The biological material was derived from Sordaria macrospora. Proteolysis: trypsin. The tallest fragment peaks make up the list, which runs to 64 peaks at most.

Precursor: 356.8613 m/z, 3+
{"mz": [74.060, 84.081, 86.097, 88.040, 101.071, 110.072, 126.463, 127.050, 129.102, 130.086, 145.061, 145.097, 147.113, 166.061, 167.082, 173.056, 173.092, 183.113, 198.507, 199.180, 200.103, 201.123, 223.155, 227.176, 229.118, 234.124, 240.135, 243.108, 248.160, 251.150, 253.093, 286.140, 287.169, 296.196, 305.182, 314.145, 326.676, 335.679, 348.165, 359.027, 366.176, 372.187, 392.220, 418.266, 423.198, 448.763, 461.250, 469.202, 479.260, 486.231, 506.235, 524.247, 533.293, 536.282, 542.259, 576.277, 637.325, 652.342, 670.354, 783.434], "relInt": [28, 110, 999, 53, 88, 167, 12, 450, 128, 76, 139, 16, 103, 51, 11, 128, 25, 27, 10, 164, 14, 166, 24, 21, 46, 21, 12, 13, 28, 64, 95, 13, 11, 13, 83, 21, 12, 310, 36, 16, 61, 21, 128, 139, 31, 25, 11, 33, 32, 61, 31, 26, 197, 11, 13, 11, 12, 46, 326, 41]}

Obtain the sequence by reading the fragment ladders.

Precursor m/z 356.8613 at 3+ works out to 1067.562 Da neutral mass.

With water plus a proton (19.018) as the starting point, the y ladder from the C-terminus reads:
y1 147.113: +128.095 = K
y2 248.160: +101.047 = T
y3 305.182: +57.022 = G
y4 418.266: +113.084 = L/I
y5 533.293: +115.027 = D
y6 670.354: +137.061 = H
y7 783.434: +113.080 = L/I
Mass difference, last y ion to MH+: 285.14 = possibly E + R, or V + W (order not shown)

The b series is read from the N-terminus and starts from a proton (1.007):
b2 173.056: +172.049 = possibly D + G (order not shown)
b3 286.140: +113.084 = L/I
b5 536.282: +250.142 = possibly H + L/I (order not shown)

So far the sequence reads <gap 172.049>LLHDLGTK, with masses in place of the unread parts. Mass does not tell L from I, so L stands for either.

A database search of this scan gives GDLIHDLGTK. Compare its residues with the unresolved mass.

172.049: GD, 172.048 by calculation
The whole peptide comes to 1067.561 Da, against 1067.562 measured.

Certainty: 0.99
Identified fragments: y1++ (74.06), Imm-K-NH3 (84.08), Imm-L/I (86.10), Imm-D (88.04), Imm-H (110.07), y1-H2O+ (129.10), y1-NH3+ (130.09), a2+ (145.06), y1+ (147.11), b2+ (173.06), internal LI-CO (199.18), y4-NH3++ (201.12), internal IH-CO (223.16), internal LI (227.18), internal DL (229.12), y2+ (248.16), internal IH (251.15), internal HD (253.09), b3+ (286.14), y3-H2O+ (287.17), y3+ (305.18), y6-H2O++ (326.68), y6++ (335.68), internal IHD (366.18), y7++ (392.22), y4+ (418.27), internal HDLG (423.20), y8++ (448.76), internal DLIH (479.26), y5+ (533.29), b5+ (536.28), y6-H2O+ (652.34), y6+ (670.35), y7+ (783.43)